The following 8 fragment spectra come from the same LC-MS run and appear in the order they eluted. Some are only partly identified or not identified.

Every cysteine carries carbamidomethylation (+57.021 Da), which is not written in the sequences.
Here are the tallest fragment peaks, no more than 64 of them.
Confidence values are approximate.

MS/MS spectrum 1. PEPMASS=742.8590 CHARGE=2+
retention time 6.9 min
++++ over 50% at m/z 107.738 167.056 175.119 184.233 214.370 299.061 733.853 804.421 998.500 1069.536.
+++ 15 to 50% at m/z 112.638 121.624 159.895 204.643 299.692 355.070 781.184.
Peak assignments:
  175.119 y1
  733.853 precursor-18^2+
  804.421 y7
  998.500 y9
  1069.536 y10
Sequence: EASQAGHSTVQVDR
Confidence: 90%
Modified residues: none; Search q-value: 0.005; From protein: NAD-dependent epimerase/dehydratase domain-containing protein (ASPBRDRAFT_39549, A0A1L9US23)

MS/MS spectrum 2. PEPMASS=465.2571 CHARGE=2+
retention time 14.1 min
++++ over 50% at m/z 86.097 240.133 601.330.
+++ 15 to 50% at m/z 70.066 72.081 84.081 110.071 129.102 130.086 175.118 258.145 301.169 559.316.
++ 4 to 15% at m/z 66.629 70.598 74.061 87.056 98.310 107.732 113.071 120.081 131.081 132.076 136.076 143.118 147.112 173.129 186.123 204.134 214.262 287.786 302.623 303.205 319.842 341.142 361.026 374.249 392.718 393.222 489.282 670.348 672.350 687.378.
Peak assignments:
  70.066 P immonium
  72.081 V immonium
  84.081 K-17 immonium
  86.097 L/I immonium
  129.102 y1-18
  130.086 y1-17
  147.112 y1
  186.123 y2-18
  204.134 y2
  240.133 b3-18
  258.145 b3
  301.169 y7^2+
  303.205 y3
  601.330 y7
Sequence: GSLAPGGSVGK
Confidence: 90%
Modified residues: none; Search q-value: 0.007

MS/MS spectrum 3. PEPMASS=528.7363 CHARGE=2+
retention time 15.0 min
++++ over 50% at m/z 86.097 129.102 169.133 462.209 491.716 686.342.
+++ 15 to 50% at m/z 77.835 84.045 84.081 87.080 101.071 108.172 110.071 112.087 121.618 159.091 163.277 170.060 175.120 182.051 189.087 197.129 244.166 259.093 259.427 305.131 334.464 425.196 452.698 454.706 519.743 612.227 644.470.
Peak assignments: no ion series assigned
Sequence: no reliable match

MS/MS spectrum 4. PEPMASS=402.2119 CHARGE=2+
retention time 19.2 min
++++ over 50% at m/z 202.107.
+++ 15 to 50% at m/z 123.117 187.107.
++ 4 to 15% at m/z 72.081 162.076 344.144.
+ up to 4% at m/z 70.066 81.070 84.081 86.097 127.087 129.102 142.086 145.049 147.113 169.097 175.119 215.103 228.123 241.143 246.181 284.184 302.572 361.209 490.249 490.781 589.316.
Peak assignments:
  72.081 V immonium
  84.081 K-17 immonium
  129.102 y1-18
  147.113 y1
  187.107 a2
  215.103 b2
  246.181 y2
  344.144 int. VED
  361.209 y3
  490.249 y4
  589.316 y5
Sequence: DVVEDVK
Confidence: 90%
Modified residues: none; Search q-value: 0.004; From protein: alcohol dehydrogenase (ASPBRDRAFT_58052, A0A1L9UAX2)

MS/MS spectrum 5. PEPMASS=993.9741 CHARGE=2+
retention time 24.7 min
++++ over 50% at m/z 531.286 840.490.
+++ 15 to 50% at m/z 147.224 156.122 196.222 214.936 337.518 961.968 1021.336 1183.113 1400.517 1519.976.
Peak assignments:
  531.286 y5
  840.490 y8
Sequence: STMTEMGQSGHPLVPGTTR
Confidence: 60%

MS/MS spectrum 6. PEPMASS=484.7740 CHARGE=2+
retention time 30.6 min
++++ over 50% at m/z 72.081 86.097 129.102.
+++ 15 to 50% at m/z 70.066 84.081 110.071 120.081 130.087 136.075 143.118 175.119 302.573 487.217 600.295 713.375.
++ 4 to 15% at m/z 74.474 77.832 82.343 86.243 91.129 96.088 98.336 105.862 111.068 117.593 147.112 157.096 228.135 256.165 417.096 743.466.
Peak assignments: no ion series assigned
Sequence: no reliable match

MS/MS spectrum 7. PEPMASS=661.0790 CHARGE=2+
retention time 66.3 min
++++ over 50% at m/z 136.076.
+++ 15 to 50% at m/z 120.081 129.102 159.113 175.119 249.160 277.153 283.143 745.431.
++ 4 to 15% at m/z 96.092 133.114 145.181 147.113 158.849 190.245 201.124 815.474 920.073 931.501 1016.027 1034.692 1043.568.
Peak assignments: no ion series assigned
Sequence: not identified

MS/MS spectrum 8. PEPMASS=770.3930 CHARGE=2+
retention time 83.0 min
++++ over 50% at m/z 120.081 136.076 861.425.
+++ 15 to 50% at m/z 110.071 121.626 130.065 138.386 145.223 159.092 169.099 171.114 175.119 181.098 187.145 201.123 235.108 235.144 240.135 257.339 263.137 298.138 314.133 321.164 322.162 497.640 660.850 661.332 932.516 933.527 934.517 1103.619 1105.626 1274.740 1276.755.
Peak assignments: no ion series assigned
Sequence: no peptide assigned

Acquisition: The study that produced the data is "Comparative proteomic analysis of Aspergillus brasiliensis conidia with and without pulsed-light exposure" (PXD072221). Taxon: Aspergillus brasiliensis CBS 101740. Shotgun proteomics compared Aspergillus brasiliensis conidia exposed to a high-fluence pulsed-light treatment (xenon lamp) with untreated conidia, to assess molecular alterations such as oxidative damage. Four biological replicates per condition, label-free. The proteins underwent trypsin digestion. What were the spectra measured on? Q Exactive HF.